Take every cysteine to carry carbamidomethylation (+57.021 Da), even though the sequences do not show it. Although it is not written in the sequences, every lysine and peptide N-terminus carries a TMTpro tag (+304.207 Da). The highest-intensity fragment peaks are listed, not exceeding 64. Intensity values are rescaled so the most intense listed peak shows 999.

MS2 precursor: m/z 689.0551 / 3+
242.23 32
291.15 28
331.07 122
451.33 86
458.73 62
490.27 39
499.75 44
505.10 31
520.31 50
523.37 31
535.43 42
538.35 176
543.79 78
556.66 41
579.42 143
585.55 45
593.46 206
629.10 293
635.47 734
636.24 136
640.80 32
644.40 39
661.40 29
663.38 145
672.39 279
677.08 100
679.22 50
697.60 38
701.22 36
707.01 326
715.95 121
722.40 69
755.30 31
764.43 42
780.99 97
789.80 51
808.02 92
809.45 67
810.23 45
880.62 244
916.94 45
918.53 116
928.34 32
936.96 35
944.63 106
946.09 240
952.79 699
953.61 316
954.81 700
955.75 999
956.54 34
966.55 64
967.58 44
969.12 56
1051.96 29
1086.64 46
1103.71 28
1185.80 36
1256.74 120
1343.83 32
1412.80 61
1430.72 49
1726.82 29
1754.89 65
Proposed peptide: AERPGEAAVASSPSK
Confidence: secure
Other candidates: none found
Molecular formula: C76[13C]14H151N21[15N]4O29
Calculated monoisotopic mass: 2064.1461 Da
Share of listed intensity explained: 45%
Backbone bonds with an ion: 10 of 14
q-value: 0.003
From protein: Myristoylated alanine-rich C-kinase substrate (MARCKS, P29966)
Protein positions: 16-30
Species: Homo sapiens
Termini: one end was not made by the enzyme
Interpreted peaks:
331.07 b3++
451.33 y1
490.27 y7++
538.35 y2
543.79 b8++
593.46 b9++
629.10 b10++
635.47 y3
644.40 b3-NH3
661.40 b3
663.38 b11-H2O++
672.39 b11++
707.01 b12-H2O++
715.95 b12++
722.40 y4
764.43 b13++
780.99 y13++
808.02 b14++
809.45 y5
880.62 y6
944.63 b6
1086.64 b8
1103.71 y9-H2O
1185.80 b9
1256.74 b10
1343.83 b11
1412.80 b12-H2O
1430.72 b12

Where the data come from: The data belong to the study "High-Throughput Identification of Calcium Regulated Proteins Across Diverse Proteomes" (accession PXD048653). Sample from Homo sapiens. The sample: strain: HEK293T; material: cell lysate, soluble fraction after heating; treatment: thermal gradient 42-62 °C (PISA); fraction: 2. Peptides were generated by digestion with trypsin. MS/MS on Orbitrap Eclipse, fragmentation by CID. Expect fragment mass errors of up to 0.5 m/z.